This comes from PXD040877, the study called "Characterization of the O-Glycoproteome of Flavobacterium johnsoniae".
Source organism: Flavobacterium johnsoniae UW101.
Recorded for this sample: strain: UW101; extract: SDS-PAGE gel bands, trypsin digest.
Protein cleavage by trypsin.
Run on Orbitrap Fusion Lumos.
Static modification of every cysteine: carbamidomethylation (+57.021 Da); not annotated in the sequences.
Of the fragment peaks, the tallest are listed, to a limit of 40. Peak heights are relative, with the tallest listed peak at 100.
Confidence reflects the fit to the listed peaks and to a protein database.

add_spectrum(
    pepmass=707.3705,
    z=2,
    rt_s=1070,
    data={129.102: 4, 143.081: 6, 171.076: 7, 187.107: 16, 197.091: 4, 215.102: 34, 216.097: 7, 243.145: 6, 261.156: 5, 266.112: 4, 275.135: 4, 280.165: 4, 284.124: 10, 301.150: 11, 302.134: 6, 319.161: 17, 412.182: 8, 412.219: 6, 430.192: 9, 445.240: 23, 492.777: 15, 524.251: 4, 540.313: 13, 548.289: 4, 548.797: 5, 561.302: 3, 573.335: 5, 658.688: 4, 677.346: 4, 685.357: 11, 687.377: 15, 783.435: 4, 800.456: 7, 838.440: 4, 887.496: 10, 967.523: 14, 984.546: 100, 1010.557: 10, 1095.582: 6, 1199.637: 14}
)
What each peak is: 129.102 -> y1-H2O, 187.107 -> a2, 197.091 -> b2-H2O, 215.102 -> b2, 216.097 -> internal SQ, 243.145 -> y2-H2O, 261.156 -> y2, 284.124 -> b3-H2O, 302.134 -> b3, 412.182 -> b4-H2O, 412.219 -> internal PSIN, 430.192 -> b4, 445.240 -> y4, 492.777 -> y9++, 540.313 -> internal PSINK, 548.289 -> y10-NH3++, 573.335 -> y5, 687.377 -> y6, 783.435 -> y7-NH3, 800.456 -> y7, 887.496 -> y8, 967.523 -> y9-NH3, 984.546 -> y9, 1095.582 -> y10-NH3, 1199.637 -> y11
Top candidate: [Delta:H(2)C(2)]-TSSQPSINKPSNK
Chance of being right: 0.80
Observed mass: 1412.726 Da